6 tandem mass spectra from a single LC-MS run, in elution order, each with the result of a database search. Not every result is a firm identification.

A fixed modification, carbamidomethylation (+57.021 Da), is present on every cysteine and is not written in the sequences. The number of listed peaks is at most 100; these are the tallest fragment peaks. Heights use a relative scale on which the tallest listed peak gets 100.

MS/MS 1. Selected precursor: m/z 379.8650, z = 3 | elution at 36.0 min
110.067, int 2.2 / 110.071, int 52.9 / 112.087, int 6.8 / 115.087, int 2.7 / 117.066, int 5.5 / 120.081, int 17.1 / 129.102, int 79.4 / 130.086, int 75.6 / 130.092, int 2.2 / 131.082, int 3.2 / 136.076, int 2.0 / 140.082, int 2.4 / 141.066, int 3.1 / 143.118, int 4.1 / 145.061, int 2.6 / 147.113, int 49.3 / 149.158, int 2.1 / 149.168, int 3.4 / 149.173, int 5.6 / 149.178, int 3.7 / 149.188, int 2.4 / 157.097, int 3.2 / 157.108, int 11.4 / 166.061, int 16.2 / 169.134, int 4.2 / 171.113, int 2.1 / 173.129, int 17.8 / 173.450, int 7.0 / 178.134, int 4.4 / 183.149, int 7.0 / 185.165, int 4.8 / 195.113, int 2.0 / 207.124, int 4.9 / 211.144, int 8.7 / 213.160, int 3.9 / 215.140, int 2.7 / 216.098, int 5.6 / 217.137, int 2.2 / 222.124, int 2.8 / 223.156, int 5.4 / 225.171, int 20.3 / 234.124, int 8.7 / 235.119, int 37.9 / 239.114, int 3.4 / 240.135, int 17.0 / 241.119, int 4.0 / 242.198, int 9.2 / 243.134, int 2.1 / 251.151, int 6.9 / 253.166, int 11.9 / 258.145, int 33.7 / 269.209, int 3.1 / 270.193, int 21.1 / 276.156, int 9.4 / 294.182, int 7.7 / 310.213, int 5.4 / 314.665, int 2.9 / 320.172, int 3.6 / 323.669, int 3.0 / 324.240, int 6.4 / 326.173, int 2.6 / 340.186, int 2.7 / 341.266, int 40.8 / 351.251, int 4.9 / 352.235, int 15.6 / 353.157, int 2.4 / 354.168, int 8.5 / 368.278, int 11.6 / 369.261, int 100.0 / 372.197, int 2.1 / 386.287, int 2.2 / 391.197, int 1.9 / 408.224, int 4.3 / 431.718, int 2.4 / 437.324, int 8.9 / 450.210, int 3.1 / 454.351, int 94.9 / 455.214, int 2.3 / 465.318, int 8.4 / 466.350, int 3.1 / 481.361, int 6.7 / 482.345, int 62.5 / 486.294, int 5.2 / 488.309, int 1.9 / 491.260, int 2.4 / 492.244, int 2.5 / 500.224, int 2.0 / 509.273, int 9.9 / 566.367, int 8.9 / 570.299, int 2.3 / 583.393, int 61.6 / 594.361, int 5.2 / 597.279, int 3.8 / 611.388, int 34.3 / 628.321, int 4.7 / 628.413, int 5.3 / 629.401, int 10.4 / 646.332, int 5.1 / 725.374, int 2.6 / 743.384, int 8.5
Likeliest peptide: GSIHPHTNFK (secure)
Bond coverage: 8 of 9
Protein match: Elongation factor Tu (tuf, Q8R603)
Location: 297-306
Order not fixed by the main ion series: G1-S2
Annotation: y1-H2O = 129.102; y1-NH3 = 130.086; imm H = 110.071; y1 = 147.113; b3 = 258.145; imm F = 120.081; b3-H2O = 240.135; y4 = 509.273; y6 = 743.384; y2 = 294.182; a2 = 117.066; y5 = 646.332; y5-H2O = 628.321; y3 = 408.224; PHTNF internal = 597.279; PHTN internal = 450.210; y5 2+ = 323.669; y5-H2O 2+ = 314.665; b2 = 145.061; y6-H2O = 725.374; y4-NH3 = 492.244; y7-H2O 2+ = 431.718; y4-H2O = 491.260; HTN internal = 353.157; y6 2+ = 372.197; HTNF internal = 500.224; y3-NH3 = 391.197

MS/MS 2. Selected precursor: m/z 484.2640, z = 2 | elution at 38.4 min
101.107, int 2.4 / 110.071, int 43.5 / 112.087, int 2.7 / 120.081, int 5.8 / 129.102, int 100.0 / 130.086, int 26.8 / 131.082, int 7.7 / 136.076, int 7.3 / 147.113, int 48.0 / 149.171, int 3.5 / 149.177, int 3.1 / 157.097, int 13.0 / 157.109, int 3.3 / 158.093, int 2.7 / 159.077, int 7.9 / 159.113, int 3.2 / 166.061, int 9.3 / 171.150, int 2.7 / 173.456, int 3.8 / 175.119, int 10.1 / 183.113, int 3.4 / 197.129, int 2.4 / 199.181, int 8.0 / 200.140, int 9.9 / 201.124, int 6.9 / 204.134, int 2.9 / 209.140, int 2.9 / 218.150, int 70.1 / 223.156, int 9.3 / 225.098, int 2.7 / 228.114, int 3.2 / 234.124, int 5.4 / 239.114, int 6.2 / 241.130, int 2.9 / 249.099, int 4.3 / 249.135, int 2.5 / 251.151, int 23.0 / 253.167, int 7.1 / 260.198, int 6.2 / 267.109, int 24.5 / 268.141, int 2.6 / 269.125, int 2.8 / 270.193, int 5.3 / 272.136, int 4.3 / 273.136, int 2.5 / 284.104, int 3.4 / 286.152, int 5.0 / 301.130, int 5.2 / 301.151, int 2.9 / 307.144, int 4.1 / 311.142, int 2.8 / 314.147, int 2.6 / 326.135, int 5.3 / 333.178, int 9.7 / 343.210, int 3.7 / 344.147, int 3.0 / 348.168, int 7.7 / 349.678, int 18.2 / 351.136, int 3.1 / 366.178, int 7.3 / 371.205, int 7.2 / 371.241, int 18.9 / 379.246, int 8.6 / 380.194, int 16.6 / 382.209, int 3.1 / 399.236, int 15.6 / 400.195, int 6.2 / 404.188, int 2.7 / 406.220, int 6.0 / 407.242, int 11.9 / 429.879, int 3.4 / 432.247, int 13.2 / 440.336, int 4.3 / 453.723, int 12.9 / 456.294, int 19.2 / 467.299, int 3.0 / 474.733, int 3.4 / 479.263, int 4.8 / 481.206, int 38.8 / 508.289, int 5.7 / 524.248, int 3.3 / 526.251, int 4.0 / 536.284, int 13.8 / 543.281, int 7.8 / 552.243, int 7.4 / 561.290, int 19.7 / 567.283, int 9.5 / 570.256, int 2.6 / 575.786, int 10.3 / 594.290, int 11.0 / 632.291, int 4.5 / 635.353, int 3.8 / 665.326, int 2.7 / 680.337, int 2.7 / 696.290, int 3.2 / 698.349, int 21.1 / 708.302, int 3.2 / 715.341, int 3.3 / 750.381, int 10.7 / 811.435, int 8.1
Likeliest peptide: GVLHEVDAK (secure)
Bond coverage: 7 of 8
Protein match: Electron transfer flavoprotein domain protein (etfB, D5RDU8)
Location: 238-246
Order not fixed by the main ion series: G1-V2
Annotation: a2 = 129.102; y2 = 218.150; y1 = 147.113; imm H = 110.071; HEVD internal = 481.206; y1-NH3 = 130.086; HE internal = 267.109; LH internal = 251.151; y6 = 698.349; y5 = 561.290; y6 2+ = 349.678; LHE internal = 380.194; b5 = 536.284; y4 = 432.247; b2 = 157.097; b4 = 407.242; b7 = 750.381; y2-H2O = 200.140; y3 = 333.178; LH-CO internal = 223.156; a4 = 379.246; y7 = 811.435; y5-H2O = 543.281; HEV-H2O internal = 348.168; HEV internal = 366.178; y2-NH3 = 201.124; HE-CO internal = 239.114; y7 2+ = 406.220; a5 = 508.289; EVD-H2O internal = 326.135; VLHE internal = 479.263; HE-H2O internal = 249.099; b6 = 635.353; EVD internal = 344.147; y6-H2O = 680.337; imm K = 101.107

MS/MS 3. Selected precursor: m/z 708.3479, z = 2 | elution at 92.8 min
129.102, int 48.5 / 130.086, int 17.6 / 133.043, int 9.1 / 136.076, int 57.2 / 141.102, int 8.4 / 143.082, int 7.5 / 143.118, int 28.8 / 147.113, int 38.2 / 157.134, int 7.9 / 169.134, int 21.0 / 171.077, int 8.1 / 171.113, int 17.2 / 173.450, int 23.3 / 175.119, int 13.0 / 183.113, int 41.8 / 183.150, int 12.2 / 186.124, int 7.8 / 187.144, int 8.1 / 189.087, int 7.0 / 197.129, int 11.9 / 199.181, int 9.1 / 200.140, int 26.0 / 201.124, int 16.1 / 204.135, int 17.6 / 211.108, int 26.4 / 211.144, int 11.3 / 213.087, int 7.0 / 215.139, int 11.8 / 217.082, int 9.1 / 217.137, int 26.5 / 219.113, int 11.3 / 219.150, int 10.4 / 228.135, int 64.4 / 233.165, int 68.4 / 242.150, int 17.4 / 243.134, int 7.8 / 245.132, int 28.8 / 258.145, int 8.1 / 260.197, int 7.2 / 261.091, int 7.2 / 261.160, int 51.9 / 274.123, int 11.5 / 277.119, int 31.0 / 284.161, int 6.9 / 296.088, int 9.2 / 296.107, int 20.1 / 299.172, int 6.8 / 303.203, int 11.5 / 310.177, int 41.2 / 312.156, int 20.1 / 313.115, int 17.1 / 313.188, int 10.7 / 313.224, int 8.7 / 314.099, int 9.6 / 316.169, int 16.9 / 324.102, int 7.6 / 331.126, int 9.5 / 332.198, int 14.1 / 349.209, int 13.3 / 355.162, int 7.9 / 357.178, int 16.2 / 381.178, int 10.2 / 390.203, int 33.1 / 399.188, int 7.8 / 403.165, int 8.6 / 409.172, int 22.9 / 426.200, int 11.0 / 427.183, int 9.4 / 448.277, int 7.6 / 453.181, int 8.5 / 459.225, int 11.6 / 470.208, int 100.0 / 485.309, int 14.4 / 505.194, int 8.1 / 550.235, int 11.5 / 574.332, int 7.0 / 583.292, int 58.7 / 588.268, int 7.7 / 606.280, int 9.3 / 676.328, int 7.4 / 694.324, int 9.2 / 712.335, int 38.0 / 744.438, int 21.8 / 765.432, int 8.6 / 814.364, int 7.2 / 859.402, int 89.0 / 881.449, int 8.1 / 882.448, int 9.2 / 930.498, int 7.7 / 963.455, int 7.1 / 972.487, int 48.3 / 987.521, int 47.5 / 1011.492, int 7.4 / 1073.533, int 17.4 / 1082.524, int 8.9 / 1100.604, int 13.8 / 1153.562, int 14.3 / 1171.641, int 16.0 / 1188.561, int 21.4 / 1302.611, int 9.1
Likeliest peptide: INN(deam)TIFEICYK (secure)
Bond coverage: 10 of 10
Protein match: Phosphoribosylaminoimidazole-succinocarboxamide synthase (purC, D5RA30)
Location: 113-123
Order not fixed by the main ion series: none
Annotation: y3 = 470.208; y6 = 859.402; b2 = 228.135; y4 = 583.292; imm Y = 136.076; y1-H2O = 129.102; y7 = 972.487; y2 = 310.177; y1 = 147.113; y5 = 712.335; IFE internal = 390.203; b2-NH3 = 211.108; a2 = 200.140; y9 = 1188.561; y1-NH3 = 130.086; y8 = 1073.533; NN(deam)T-H2O internal = 313.115; FEIC internal = 550.235; b4-H2O = 426.200; NN(deam)T internal = 331.126; b4-NH3 = 427.183; y5-H2O = 694.324; y10 = 1302.611; imm C(cam) = 133.043; EIC internal = 403.165; y3-NH3 = 453.181

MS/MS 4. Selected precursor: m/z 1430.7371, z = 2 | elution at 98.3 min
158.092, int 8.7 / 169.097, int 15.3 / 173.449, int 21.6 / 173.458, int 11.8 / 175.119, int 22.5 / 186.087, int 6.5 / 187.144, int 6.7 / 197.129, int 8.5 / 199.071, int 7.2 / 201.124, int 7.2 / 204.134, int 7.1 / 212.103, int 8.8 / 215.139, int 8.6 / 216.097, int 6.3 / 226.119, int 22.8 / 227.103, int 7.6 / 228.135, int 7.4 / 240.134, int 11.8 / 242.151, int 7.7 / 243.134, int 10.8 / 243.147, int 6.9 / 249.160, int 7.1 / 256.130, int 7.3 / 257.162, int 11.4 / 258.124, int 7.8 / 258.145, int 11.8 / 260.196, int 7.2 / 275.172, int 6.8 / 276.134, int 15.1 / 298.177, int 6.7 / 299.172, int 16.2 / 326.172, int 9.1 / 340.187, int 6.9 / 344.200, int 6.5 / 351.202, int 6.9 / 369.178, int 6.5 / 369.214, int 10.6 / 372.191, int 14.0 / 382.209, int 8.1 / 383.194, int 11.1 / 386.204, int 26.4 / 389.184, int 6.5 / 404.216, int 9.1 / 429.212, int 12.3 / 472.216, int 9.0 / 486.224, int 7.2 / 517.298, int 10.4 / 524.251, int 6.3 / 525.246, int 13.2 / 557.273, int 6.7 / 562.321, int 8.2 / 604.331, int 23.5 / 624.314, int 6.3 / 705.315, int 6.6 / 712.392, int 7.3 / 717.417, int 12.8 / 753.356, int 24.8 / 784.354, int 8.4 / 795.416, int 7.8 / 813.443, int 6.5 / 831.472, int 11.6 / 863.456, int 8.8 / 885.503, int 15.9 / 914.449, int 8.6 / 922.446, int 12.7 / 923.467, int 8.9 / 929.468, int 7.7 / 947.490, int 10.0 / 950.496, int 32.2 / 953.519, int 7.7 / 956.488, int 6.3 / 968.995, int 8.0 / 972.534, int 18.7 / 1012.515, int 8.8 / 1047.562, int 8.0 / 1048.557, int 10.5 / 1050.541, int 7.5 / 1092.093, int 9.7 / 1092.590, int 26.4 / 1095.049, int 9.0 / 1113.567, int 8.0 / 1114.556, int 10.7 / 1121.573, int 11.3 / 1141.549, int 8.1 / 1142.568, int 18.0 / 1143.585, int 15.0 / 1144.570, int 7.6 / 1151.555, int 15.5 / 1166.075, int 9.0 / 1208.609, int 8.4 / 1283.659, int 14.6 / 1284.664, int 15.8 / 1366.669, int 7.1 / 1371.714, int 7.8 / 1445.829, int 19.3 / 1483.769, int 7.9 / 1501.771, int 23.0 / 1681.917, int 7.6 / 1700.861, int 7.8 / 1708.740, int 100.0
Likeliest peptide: QFIGQMNKPEVDSIEGLSPAISIEQK as its M+2 isotope (probable)
Bond coverage: 9 of 25
Protein match: UvrABC system protein A (uvrA, D5RCJ7)
Location: 79-104
Order not fixed by the main ion series: Q1-F2, I3-K8, P9-L17, P19-A20, Q25-K26
Annotation: y3-H2O = 386.204; y5 = 604.331; y9 = 972.534; y8 = 885.503; b2 = 276.134; b24-H2O 2+ = 1283.659; b3-NH3 = 372.191; y6 = 717.417; b4-NH3 = 429.212; y2-NH3 = 258.145; y2-H2O = 257.162; y4 = 517.298; b8 = 947.490; y3 = 404.216; b2-H2O = 258.124; b8-H2O = 929.468; y2 = 275.172; b5-NH3 = 557.273; y18 2+ = 956.488

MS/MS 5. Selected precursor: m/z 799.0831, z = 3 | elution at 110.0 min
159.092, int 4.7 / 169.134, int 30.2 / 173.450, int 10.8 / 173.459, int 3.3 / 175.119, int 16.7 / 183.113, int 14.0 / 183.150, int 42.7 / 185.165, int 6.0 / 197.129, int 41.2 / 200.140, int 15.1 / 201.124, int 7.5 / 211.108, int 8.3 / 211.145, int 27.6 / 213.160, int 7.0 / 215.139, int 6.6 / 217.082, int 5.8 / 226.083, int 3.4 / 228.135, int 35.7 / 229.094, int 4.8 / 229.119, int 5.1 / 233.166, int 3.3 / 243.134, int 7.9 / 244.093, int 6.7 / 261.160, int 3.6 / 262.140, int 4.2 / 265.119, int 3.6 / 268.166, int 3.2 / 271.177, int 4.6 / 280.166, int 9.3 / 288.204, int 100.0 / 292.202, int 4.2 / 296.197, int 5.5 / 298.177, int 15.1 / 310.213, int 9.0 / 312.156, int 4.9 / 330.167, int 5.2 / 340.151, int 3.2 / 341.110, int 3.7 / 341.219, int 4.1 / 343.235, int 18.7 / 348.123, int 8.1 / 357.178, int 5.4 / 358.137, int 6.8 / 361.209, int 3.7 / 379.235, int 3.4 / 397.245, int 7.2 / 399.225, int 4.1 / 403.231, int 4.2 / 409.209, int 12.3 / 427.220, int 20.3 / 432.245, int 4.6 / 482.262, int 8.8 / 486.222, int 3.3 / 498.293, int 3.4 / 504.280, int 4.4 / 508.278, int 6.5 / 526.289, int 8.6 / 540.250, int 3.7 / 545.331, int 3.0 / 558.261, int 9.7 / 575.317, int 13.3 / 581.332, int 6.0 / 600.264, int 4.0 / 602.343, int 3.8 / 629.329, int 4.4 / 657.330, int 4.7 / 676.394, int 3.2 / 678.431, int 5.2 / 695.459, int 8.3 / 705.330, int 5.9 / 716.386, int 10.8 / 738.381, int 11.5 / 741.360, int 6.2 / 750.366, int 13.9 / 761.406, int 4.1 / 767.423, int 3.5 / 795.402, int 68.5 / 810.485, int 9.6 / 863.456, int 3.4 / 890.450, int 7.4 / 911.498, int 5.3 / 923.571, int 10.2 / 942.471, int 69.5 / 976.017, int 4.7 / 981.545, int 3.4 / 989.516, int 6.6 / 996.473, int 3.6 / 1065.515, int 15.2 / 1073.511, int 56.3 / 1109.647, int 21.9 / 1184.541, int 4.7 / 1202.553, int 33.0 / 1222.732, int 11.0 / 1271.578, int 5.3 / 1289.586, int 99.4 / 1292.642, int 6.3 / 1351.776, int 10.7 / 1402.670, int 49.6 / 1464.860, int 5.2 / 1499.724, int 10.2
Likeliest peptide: RAIFNNFSDLNLVETDLAVDK as its M+1 isotope (probable)
Bond coverage: 12 of 20
Protein match: Uncharacterized protein (HMPREF0397_1329, D5RDP4)
Location: 169-189
Order not fixed by the main ion series: R1-N5, S8-D9, L10-N11, T15-D16, D20-K21
Annotation: b9 = 1065.515; b6 = 716.386; y8 = 890.450; y9 = 989.516; b11 = 1292.642; y4 = 432.245; y2 = 262.140; y7 = 761.406; b5 = 602.343; y3 = 361.209; b7 = 863.456; y5 = 545.331

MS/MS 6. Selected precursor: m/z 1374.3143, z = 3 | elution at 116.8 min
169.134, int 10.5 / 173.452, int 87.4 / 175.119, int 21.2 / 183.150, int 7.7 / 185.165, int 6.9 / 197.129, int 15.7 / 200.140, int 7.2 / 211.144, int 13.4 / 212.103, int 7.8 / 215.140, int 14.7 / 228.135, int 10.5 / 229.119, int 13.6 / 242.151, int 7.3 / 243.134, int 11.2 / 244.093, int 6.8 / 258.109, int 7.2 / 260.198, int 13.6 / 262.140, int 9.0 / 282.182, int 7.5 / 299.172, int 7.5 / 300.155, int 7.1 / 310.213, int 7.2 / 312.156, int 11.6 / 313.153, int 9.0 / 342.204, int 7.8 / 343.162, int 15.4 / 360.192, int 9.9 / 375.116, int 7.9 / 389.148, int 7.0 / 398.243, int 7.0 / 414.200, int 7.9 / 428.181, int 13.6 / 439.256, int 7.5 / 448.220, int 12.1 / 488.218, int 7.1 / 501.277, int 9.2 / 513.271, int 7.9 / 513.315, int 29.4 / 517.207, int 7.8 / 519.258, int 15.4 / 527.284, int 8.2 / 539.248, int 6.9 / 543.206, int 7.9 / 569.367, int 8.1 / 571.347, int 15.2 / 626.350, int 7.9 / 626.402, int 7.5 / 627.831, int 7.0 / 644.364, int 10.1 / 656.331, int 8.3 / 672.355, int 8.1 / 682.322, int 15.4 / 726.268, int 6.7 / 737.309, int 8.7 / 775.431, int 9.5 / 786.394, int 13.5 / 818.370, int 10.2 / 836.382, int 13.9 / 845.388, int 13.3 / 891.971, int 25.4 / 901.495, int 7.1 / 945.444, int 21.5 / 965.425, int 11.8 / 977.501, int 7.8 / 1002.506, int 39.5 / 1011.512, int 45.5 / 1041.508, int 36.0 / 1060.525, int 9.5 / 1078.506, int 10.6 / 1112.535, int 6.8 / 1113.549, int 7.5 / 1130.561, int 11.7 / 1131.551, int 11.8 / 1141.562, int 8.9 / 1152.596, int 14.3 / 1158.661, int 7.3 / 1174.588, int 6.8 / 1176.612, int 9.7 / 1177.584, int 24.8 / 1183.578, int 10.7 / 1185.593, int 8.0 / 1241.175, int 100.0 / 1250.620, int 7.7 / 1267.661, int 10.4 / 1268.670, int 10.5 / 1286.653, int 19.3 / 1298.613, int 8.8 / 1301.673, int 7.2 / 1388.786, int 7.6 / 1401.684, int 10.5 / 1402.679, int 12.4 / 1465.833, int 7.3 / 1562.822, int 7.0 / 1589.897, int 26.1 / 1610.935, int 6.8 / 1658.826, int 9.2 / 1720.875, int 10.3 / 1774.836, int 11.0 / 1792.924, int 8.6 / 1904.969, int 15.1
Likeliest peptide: DSGDFSKVELVPNTDDNSITPLSNGAFDAAPVYYAWDK as its M+2 isotope (favoured) / DSGDFSKVELVPNTDDNSITPLSN(deam)GAFDAAPVYYAWDK as its M+1 isotope (outside chance)
Annotation for the leading candidate: y8 = 1041.508; b11 = 1177.584; y4 = 519.258; y5 = 682.322; b8 = 836.382; y6 = 845.388; y3 = 448.220; b9 = 965.425; y16 = 1774.836; y10 = 1183.578; b10 = 1078.506; b8-H2O = 818.370; y2 = 262.140; y11 = 1298.613; b7 = 737.309; b4 = 375.116; y9 = 1112.535

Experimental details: The biological material was derived from Fusobacterium nucleatum subsp. nucleatum ATCC 23726. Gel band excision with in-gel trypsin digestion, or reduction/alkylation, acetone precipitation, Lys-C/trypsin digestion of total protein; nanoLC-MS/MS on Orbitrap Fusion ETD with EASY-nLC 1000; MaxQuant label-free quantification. Experimental condition: strain: ATCC 23726; material: cells; genome: NZ_CP028109.1. The proteins had been digested by trypsin. The mass spectrometer used was Orbitrap Fusion, with HCD as the fragmentation method.